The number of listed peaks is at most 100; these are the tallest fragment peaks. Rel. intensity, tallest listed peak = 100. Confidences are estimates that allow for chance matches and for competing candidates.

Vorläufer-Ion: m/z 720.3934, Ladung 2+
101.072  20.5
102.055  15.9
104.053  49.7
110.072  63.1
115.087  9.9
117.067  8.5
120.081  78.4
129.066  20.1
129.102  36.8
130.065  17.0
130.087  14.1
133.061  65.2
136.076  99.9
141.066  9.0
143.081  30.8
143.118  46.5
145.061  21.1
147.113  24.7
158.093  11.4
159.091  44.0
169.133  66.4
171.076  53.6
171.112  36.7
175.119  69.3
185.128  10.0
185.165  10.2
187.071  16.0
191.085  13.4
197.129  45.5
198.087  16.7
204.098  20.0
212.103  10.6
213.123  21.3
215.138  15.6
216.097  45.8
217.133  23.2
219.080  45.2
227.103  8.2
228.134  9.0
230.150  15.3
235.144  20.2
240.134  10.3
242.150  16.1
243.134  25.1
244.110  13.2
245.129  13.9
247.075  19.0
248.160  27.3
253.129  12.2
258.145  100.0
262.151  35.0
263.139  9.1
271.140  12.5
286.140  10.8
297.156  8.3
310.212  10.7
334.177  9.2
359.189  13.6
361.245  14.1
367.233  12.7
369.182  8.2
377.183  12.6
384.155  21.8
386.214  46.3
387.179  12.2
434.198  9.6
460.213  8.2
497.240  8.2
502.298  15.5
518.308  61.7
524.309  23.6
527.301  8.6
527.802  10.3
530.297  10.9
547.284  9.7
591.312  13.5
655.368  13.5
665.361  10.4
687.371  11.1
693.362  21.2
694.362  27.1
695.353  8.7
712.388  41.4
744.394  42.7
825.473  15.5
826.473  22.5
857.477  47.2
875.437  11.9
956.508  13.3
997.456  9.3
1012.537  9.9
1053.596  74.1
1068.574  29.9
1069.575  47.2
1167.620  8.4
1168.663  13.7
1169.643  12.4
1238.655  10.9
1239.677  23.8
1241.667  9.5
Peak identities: 147.113: y1; 248.160: y2; 361.245: y3; 524.309: y4; 687.371: y5; 744.394: y6; 857.477: y7; 1053.596: y9; 527.301: y9(2+); 145.061: b2; 258.145: b3; 129.102: y1-18; 130.087: y1-17; 240.134: b3-18; 117.067: a2; 230.150: a3; 310.212: internal PVL; 334.177: internal LGY; 367.233: internal PVLG; 384.155: internal GYY; 497.240: internal LGYY; 530.297: internal PVLGY; 693.362: internal PVLGYY; 102.055: Imm-E; 136.076: Imm-Y; 527.802: y9(2+) isotope
Peptide: SGLEPVLGYYLTK
ID confidence: 99%
Competing matches: none found
Calculated mass: 1438.7708 Da
Intensity explained: 29%
Cleavages seen: 10 of 12
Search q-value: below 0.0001
Order taken from the database: S1-G2, P5-V6
Probable co-eluting peptide: AGSMDNGDGIAVGWLGHPVFR [z=3] - 129.066: b2; 175.119: y1; 216.097: b3; 518.308: y4; 655.368: y5; 712.388: y6; 825.473: y7; 1068.574: y9

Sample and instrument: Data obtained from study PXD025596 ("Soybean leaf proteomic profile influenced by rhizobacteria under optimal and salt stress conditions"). Species: Glycine max. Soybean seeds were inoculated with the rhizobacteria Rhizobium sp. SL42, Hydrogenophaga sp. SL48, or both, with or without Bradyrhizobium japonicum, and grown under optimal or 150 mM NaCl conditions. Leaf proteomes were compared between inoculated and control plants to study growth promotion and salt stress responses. Recorded for this sample: material: leaf; setting: growth chamber, vermiculite; time: 28 days after planting. Proteolysis: trypsin. Data acquired on Q Exactive HF.